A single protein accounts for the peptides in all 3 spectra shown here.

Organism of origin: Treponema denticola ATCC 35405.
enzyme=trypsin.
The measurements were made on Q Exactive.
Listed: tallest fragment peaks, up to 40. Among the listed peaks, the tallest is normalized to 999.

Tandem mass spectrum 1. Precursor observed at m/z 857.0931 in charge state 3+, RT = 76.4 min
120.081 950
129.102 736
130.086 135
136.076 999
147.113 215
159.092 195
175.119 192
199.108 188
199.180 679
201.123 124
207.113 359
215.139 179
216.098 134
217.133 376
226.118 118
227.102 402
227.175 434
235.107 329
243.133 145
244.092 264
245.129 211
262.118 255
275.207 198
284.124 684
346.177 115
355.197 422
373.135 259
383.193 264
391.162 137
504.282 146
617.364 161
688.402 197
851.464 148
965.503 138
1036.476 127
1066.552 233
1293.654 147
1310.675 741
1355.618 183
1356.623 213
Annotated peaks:
ion	m/z
y(1) +K	147.11
y(2) +K	275.21
y(4) +ND	504.28
y(5) +L	617.36
y(6) +A	688.40
y(7) +Y	851.46
y(8) +N	965.50
y(9) +T	1066.55
y(11) +PF	1310.68
b(2) +IL	227.18
y(1)-H2O	129.10
y(1)-NH3	130.09
y(11)-NH3	1293.65
a(2)	199.18
int PE-CO	199.11
int YA-CO	207.11
int TN	216.10
int PF-CO	217.13
int PE	227.10
int YA	235.11
int NE	244.09
int PF	245.13
int FN	262.12
int PEG	284.12
int PFT	346.18
int NEE	373.14
int PEGV	383.19
int FNE	391.16
immonium F	120.08
immonium Y	136.08
Interpretation: ILFNEEMPEGVPFTNYALNDKK - 99%

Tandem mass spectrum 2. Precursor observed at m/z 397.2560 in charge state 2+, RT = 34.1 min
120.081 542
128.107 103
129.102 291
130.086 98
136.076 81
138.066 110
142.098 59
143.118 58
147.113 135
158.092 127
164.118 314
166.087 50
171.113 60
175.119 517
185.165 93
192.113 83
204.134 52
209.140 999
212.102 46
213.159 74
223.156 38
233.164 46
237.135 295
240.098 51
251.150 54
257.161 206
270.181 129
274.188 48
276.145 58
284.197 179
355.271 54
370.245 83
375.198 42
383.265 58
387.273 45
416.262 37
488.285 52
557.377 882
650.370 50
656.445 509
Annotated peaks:
ion	m/z
y(1) +R	175.12
y(2) +V	274.19
y(3) +I	387.27
y(5) +GI	557.38
y(6) +V	656.45
b(2) +HV	237.14
y(1)-NH3	158.09
y(2)-NH3	257.16
y(3)-NH3	370.25
b(3)-H2O	276.15
a(2)	209.14
int GI-CO	143.12
int GI	171.11
int IV-CO	185.17
int IV	213.16
int VGI	270.18
int GII	284.20
int VGII	383.27
Interpretation: HVGIIVR - 99%

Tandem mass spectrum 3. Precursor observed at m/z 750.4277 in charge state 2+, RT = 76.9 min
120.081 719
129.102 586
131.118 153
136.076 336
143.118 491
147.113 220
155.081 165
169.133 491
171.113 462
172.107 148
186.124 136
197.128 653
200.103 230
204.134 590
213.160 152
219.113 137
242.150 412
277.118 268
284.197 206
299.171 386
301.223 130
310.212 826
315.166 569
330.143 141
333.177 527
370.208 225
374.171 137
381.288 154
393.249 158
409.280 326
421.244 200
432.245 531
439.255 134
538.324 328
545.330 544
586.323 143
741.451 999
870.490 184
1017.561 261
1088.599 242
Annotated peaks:
ion	m/z
y(1) +K	147.11
y(2) +G	204.13
y(3) +E	333.18
y(4) +V	432.25
y(5) +L	545.33
y(7) +PV	741.45
y(8) +E	870.49
y(9) +F	1017.56
y(10) +A	1088.60
b(2) +LG	171.11
b(3) +I	284.20
y(1)-H2O	129.10
y(2)-H2O	186.12
y(3)-H2O	315.17
a(2)	143.12
int PV-CO	169.13
int QA-CO	172.11
int PV	197.13
int QA	200.10
int VL	213.16
int AF	219.11
int IQ	242.15
int FE	277.12
int GIQ	299.17
int PVL	310.21
int GIQA	370.21
int FEP	374.17
int PVLV	409.28
int EPVL	439.26
int PVLVE	538.32
immonium F	120.08
Interpretation: LGIQAFEPVLVEGK - 99%

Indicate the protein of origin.
DNA-directed RNA polymerase subunit beta' (rpoC, Q73JJ8).

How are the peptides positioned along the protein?
LGIQAFEPVLVEGK (421-434), ILFNEEMPEGVPFTNYALNDKK (559-580), HVGIIVR (1261-1267).

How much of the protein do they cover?
Coverage: 43 of 1424 residues, 3%.